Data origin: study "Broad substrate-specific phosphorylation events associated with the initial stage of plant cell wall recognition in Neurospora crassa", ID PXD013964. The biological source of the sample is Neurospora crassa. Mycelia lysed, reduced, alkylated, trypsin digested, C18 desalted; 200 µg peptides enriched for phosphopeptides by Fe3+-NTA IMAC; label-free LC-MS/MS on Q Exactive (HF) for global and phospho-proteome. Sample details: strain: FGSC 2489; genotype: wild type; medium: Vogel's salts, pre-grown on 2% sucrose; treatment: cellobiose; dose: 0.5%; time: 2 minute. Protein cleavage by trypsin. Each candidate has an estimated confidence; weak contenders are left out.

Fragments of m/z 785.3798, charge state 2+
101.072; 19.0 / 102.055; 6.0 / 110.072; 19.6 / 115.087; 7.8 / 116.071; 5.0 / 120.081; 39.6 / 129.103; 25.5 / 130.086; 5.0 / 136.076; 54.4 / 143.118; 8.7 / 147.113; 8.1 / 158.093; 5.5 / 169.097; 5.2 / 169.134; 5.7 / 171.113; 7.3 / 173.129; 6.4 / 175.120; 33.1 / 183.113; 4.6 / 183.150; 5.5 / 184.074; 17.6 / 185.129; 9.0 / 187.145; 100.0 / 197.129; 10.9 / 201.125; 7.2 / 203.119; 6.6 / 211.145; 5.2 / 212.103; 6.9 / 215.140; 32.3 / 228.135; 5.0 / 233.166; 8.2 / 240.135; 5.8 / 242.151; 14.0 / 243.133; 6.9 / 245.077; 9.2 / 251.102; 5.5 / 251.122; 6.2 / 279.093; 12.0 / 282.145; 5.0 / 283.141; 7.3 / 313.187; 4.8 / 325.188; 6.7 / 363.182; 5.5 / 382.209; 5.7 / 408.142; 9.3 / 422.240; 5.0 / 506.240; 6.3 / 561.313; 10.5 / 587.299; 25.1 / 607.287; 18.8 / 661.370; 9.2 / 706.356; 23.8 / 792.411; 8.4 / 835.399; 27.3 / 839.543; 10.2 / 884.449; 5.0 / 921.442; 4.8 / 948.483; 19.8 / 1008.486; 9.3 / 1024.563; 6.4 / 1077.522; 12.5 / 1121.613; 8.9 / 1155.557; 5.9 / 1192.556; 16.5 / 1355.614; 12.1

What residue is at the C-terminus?
Arginine, symbol R.

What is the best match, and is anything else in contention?
TLYDELEVTE(me)GMR (0.90)

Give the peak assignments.
imm(E) 102.055, imm(Y) 136.076, y1-NH3 158.093, internal VT-CO 173.129, y1 175.120, internal VT-H2O 183.113, a2 187.145, b2-H2O 197.129, internal VT 201.125, b2 215.140, internal EL 243.133, internal DE 245.077, y3 363.182, internal YDE 408.142, y4 506.240, y5 607.287, y6 706.356, y7 835.399, y8 948.483, y9 1077.522, y10 1192.556, y11 1355.614

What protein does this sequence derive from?
Heat shock protein 60 (hsp60, Q1K566), residues 205 to 217.

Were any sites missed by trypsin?
None present.